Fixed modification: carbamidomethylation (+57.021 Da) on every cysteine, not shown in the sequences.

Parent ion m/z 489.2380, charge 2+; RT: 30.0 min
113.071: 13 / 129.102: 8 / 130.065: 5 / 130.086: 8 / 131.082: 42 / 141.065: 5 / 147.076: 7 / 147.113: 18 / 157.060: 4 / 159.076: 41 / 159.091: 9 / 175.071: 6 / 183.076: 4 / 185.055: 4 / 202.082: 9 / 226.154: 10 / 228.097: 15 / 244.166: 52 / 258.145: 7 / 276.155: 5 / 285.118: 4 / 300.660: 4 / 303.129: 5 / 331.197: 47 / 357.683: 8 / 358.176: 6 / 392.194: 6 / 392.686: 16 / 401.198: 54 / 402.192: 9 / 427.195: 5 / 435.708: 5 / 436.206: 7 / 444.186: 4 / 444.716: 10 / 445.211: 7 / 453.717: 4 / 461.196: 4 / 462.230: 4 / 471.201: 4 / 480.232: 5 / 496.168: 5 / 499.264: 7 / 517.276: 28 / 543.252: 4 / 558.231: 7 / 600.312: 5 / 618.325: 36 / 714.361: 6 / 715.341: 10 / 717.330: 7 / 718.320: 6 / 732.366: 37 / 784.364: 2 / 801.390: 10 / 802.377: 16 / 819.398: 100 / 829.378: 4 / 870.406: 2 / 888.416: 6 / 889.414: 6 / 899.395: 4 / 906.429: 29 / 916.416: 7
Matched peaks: 147.113 y1 +K, 244.166 y2 +P, 331.197 y3 +S, 517.276 y4 +W, 618.325 y5 +T, 732.366 y6 +N, 819.398 y7 +S, 906.429 y8 +S, 453.717 y8^2, 159.076 b2 +AS, 461.196 b5 +SNT, 129.102 y1-H2O, 130.086 y1-NH3, 226.154 y2-H2O, 499.264 y4-H2O, 600.312 y5-H2O, 300.660 y5-H2O^2, 714.361 y6-H2O, 715.341 y6-NH3, 357.683 y6-H2O^2, 358.176 y6-NH3^2, 801.390 y7-H2O, 802.377 y7-NH3, 401.198 y7-H2O^2, 888.416 y8-H2O, 444.716 y8-H2O^2, 141.065 b2-H2O, 228.097 b3-H2O, 131.082 a2, 480.232 prec-H2O^2, 147.076 internal SS-CO, 157.060 internal SS-H2O, 175.071 internal SS, 202.082 internal SN, 285.118 internal SNT-H2O, 303.129 internal SNT, 159.091 imm W, 889.414 y8-H2O isotope
Best hit: ASSNTWSPK
P(correct): 99%
Lower-ranked matches: none in contention
Monoisotopic mass: 976.4614 Da
Mass error: +0.0 ppm
Explained intensity: 82%
Protein: Protein SEC13 homolog (SEC13, P55735)
Residues: 248-256
Taxon: Homo sapiens
Precursor neutral mass: 976.461 Da
Stretches of unproven order: none

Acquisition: The sample under study is from Homo sapiens. For these spectra the fragmentation method was HCD.